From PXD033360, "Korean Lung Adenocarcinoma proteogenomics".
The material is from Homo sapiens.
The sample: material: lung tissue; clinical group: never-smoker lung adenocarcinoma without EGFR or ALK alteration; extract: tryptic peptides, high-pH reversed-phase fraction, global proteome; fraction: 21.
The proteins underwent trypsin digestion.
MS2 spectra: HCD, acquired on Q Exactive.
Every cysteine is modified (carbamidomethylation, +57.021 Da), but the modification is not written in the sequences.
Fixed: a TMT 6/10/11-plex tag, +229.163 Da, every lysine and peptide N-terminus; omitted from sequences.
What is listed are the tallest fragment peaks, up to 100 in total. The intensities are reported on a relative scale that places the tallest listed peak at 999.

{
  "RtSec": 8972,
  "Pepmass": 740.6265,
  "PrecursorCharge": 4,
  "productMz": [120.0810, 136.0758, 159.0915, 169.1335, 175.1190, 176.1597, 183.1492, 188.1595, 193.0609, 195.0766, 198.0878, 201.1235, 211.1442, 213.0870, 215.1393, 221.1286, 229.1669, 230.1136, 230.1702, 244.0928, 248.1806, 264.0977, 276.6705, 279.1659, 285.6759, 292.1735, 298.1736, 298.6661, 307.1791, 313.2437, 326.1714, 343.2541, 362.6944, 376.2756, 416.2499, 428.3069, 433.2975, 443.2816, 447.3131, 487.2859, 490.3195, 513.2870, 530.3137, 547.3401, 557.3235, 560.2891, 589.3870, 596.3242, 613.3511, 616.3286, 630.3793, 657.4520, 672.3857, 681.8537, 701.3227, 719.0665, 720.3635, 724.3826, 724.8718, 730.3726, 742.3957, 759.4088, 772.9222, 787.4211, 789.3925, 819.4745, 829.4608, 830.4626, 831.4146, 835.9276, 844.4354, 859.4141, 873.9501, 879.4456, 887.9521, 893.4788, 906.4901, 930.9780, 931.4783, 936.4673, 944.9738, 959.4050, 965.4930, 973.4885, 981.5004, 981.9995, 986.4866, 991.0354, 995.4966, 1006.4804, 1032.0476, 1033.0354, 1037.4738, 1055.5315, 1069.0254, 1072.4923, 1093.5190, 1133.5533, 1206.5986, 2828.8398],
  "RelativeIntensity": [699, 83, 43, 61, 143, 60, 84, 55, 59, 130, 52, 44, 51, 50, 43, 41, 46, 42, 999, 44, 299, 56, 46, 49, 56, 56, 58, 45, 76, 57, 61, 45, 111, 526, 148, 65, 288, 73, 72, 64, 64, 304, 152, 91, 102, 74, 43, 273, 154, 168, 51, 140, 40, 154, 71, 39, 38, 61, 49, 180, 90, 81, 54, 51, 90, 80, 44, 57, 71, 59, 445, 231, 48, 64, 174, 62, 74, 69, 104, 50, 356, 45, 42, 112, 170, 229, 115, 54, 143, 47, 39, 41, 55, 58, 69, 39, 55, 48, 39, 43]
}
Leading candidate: WAENEFSLRPIDSNTFEM(ox)NGK
P(correct): 90%
Competing matches: none found
Formula: C125[13C]8H201N31[15N]2O41S
Mass error: +6.1 ppm
Intensity explained: 51%
Cleavages seen: 18 of 20
Protein's organism: Homo sapiens
Order not shown by the fragments: P10-D12
Fragment annotation: {"y1": 376.2756, "y2": 433.2975, "y3": 547.3401, "b1": 416.2499, "b2": 487.2859, "b3": 616.3286, "b4": 730.3726, "b5": 859.4141, "b6": 1006.4804, "b7": 1093.5190, "b8": 1206.5986, "b9^2+": 681.8537, "b12^2+": 844.4354, "b13^2+": 887.9521, "b14^2+": 944.9738, "b15^2+": 995.4966, "b16^2+": 1069.0254, "b17^2+": 1133.5533, "y3-17": 530.3137, "y4-64": 630.3793, "y6-64": 906.4901, "b12-17^2+": 835.9276, "b13-17^2+": 879.4456, "b14-17^2+": 936.4673, "b15-18^2+": 986.4866, "a5": 831.4146, "internal-PID": 326.1714, "imm(F)": 120.0810, "imm(W)": 159.0915, "whole tag": 230.1702}